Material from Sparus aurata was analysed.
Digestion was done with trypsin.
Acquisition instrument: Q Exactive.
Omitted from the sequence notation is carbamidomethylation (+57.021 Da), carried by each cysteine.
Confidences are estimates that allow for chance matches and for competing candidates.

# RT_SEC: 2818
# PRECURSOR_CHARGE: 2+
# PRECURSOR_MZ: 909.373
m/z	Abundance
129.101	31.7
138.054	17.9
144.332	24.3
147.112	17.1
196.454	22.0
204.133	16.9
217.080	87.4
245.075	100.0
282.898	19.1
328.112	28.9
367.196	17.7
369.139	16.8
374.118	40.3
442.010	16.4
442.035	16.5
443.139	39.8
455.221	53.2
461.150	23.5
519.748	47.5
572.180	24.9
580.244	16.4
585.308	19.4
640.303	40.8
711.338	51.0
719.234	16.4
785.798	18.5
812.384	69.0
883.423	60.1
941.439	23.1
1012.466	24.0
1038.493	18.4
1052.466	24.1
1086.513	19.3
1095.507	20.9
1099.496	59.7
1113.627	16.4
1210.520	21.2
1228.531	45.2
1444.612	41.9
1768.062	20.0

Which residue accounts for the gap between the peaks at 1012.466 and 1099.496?
The two peaks differ by 87.030; this matches serine (S), residue mass 87.032.

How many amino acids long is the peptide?
A total of 17 residues.

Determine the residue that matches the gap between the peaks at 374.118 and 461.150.
That is a gap of 87.032, so it matches serine (S) (residue mass 87.032).

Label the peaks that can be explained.
y4 at 455.221; y6 +GQ at 640.303; y7 +A at 711.338; y8 +T at 812.384; y9 +A at 883.423; y10 +E at 1012.466; y11 +S at 1099.496; y12 +E at 1228.531; y14 +SE at 1444.612; b2 +DE at 245.075; b3 +E at 374.118; b4 +S at 461.150; b6 +EE at 719.234; y12-H2O at 1210.520; b4-H2O at 443.139; b5-H2O at 572.180; a2 at 217.080

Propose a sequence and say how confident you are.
{"DEESEESEATAGQHGEL": "confident, 99%"}

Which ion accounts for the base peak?
The identity of the m/z 245.075 peak is b2: the first 2 residues (DE), charge 1+.